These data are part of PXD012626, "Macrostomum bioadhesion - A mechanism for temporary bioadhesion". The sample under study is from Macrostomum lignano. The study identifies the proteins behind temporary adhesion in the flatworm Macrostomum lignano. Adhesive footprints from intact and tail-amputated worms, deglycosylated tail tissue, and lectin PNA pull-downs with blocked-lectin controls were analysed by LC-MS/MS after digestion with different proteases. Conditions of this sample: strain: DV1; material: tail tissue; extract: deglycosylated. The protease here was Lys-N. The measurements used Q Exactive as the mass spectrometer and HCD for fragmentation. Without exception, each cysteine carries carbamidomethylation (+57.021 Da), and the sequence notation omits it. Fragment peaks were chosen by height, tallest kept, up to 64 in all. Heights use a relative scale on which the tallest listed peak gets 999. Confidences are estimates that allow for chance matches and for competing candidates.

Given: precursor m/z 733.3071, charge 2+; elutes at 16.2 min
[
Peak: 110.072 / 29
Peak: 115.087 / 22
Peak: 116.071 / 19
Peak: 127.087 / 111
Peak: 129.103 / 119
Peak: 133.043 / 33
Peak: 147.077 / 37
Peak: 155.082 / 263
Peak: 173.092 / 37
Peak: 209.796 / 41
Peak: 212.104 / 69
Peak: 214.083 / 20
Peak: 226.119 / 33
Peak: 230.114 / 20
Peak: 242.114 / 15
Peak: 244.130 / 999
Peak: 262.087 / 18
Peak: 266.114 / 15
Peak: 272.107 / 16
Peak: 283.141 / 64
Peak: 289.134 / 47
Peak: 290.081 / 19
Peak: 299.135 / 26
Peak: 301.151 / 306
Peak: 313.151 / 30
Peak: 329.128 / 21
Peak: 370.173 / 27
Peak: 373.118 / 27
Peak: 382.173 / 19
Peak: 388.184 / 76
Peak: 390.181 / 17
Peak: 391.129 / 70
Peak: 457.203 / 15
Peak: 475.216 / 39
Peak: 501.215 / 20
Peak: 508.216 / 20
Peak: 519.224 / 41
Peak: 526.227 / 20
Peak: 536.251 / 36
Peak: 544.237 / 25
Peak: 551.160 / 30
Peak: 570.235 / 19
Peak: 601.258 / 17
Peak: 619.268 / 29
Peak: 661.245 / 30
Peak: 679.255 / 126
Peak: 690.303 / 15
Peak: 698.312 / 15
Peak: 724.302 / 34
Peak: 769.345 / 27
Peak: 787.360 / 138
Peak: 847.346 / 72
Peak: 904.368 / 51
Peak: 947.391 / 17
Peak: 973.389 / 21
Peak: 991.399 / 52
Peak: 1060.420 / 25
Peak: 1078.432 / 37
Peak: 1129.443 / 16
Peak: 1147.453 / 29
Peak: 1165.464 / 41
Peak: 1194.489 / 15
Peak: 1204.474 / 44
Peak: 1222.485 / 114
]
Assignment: KCTECPAGSSSGPGA
Certainty: confident
Alternatives: nothing close
Precursor error: +1.6 ppm | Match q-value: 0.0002 | Measured neutral mass: 1464.600 Da
Fragment annotation: 147.077 -> y2, 244.130 -> y3, 301.151 -> y4, 388.184 -> y5, 475.216 -> y6, 619.268 -> y8, 690.303 -> y9, 787.360 -> y10, 947.391 -> y11, 289.134 -> b2, 390.181 -> b3, 519.224 -> b4, 679.255 -> b5, 847.346 -> b7, 904.368 -> b8, 991.399 -> b9, 1078.432 -> b10, 1165.464 -> b11, 1222.485 -> b12, 226.119 -> y3-18, 283.141 -> y4-18, 370.173 -> y5-18, 457.203 -> y6-18, 544.237 -> y7-18, 601.258 -> y8-18, 769.345 -> y10-18, 272.107 -> b2-17, 501.215 -> b4-18, 661.245 -> b5-18, 973.389 -> b9-18, 1060.420 -> b10-18, 1147.453 -> b11-18, 1204.474 -> b12-18, 1194.489 -> a12, 724.302 -> prec-18(2+), 127.087 -> int. GP-28, 155.082 -> int. GP, 212.104 -> int. GPG, 242.114 -> int. SGP, 262.087 -> int. CT, 290.081 -> int. EC, 299.135 -> int. SGPG, 313.151 -> int. PAGS, 329.128 -> int. CPA, 373.118 -> int. CTE-18, 391.129 -> int. CTE, 551.160 -> int. CTEC, 133.043 -> imm. C(cam)